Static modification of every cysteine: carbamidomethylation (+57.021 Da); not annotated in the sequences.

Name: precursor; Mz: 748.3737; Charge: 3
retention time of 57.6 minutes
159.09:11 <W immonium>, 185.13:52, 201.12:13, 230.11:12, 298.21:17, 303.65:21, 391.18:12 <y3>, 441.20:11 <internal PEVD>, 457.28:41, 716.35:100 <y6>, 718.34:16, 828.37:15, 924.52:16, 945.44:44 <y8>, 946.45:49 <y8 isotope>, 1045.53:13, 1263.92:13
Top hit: WDTVLDAIDGLVTQPEVDEK
Confidence: 60%

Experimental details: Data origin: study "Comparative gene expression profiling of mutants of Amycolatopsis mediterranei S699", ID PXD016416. The biological source of the sample is Amycolatopsis mediterranei S699. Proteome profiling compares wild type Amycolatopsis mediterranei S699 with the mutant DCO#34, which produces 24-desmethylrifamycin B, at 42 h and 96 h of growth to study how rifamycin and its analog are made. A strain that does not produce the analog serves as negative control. Recorded for this sample: material: cells. The digesting enzyme was trypsin. The instrument was Q Exactive.